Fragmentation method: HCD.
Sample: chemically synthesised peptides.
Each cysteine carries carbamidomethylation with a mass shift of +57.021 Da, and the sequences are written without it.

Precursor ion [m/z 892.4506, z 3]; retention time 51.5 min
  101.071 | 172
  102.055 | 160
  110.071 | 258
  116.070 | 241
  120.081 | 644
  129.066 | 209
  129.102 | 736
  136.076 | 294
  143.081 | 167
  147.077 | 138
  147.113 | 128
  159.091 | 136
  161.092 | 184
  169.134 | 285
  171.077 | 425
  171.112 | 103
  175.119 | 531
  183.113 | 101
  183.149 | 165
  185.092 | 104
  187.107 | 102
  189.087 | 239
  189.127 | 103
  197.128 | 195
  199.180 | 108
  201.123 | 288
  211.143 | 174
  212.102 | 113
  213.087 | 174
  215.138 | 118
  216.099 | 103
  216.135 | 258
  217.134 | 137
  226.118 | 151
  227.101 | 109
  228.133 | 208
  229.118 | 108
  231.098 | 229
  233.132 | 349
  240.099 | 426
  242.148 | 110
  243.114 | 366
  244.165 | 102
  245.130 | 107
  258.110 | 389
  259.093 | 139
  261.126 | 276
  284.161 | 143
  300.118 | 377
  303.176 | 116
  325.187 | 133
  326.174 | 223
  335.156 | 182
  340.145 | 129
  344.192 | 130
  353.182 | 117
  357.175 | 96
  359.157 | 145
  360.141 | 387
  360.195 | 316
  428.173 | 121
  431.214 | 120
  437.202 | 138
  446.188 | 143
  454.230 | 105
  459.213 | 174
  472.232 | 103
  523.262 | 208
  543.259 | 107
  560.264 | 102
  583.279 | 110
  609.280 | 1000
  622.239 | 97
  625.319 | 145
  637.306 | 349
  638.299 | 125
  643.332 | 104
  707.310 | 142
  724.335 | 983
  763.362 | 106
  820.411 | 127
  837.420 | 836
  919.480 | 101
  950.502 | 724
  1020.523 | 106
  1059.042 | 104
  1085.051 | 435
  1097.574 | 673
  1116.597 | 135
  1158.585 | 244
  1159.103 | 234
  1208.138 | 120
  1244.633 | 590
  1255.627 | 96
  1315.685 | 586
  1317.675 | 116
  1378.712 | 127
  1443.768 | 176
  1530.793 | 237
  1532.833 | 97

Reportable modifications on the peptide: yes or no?
None to report.

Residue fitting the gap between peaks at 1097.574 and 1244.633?
The two peaks differ by 147.059; this matches phenylalanine (F), residue mass 147.068.

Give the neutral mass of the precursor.
2674.330 Da, which is the difference m/z − 1.00728 multiplied by 3.

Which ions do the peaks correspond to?
  101.071 imm(Q)
  102.055 imm(E)
  120.081 imm(F)
  136.076 imm(Y)
  161.092 a2
  171.077 b2-H2O
  175.119 y1
  189.087 b2
  300.118 b3-H2O
  303.176 y2
  344.192 QSK internal
  357.175 EVQ internal
  359.157 TEQ internal
  360.141 TEE internal
  428.173 b4-H2O
  446.188 b4
  523.262 y4
  637.306 y5
  707.310 y6-NH3
  724.335 y6
  837.420 y7
  950.502 y8
  1059.042 y18^2+
  1097.574 y9
  1244.633 y10
  1315.685 y11
  1443.768 y12
  1530.793 y13

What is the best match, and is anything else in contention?
STEQLTEEVQSKAFFLLSNGYQR 0.99

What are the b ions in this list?
b2 and b4.